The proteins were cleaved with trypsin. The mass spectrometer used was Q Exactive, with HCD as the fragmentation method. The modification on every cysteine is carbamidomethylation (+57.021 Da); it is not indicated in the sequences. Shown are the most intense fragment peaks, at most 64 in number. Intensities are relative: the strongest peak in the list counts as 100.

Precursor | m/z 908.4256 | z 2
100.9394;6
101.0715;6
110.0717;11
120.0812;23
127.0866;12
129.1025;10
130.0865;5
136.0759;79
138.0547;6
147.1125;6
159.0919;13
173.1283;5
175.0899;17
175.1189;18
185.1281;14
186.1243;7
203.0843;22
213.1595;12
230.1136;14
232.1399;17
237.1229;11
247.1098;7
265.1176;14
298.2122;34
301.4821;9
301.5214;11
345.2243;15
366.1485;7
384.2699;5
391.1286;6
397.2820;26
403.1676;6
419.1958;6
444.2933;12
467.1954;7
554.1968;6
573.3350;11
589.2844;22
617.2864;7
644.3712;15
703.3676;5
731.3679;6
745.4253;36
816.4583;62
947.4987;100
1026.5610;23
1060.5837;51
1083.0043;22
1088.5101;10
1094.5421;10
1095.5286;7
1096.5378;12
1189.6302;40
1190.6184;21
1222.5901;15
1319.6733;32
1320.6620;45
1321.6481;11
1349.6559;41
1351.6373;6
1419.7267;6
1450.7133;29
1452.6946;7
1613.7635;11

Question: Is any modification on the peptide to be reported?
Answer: Modifications to report: none.

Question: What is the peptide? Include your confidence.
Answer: AMYTCEIMATAEVLGR [near certain]

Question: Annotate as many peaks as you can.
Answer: 175.1189 y1 +R, 232.1399 y2 +G, 345.2243 y3 +L, 444.2933 y4 +V, 573.3350 y5 +E, 644.3712 y6 +A, 745.4253 y7 +T, 816.4583 y8 +A, 947.4987 y9 +M, 1060.5837 y10 +I, 1189.6302 y11 +E, 1349.6559 y12 +C, 1450.7133 y13 +T, 1613.7635 y14 +Y, 203.0843 b2 +AM, 366.1485 b3 +Y, 467.1954 b4 +T, 175.0899 a2, 213.1595 internal-VL, 237.1229 internal-YT-CO, 247.1098 internal-YT-H2O, 265.1176 internal-YT, 391.1286 internal-TCE, 403.1676 internal-CEI, 136.0759 imm Y

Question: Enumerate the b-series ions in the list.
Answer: b2, b3 and b4.

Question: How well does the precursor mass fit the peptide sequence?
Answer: The deviation from the calculated m/z of 908.4255 is +0.1 ppm.

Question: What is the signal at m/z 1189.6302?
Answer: At m/z 1189.6302: y11, corresponding to the last 11 residues (EIMATAEVLGR), charge 1+.